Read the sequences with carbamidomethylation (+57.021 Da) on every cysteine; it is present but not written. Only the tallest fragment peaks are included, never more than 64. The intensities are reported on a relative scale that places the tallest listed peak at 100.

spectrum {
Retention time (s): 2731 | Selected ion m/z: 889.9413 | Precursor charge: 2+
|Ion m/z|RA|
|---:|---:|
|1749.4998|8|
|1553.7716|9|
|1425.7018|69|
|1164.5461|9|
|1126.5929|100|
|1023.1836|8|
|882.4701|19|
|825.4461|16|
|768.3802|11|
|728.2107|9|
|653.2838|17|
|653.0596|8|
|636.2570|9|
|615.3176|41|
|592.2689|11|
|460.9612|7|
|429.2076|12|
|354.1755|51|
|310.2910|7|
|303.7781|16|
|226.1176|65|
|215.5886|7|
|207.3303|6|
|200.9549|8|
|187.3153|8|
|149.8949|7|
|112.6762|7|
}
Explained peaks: 1126.5929: y11, 1425.7018: y14, 226.1176: b2, 354.1755: b3, 615.3176: y6, 882.4701: y9, 653.2838: b6, 825.4461: y8, 768.3802: y15-H2O^2, 636.2570: b6-NH3, 1553.7716: y15, 1164.5461: b11
Peptide matches:
#1 PQQPSDPFGPIPGSQAR: good
Matched intensity: 76%
Cleavages seen: 6 of 16
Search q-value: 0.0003
Cleavage: one end was not made by the enzyme
Stretches of unproven order: P1-Q2, P4-D6, P7-F8, P10-I11, P12-R17

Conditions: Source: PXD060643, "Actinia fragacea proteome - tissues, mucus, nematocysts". The sample under study is from Actinia fragacea. Sample conditions: extract: SDT buffer protein extract, trypsin digest. Proteins were cut into peptides with trypsin. MS/MS on Q Exactive HF, fragmentation by HCD.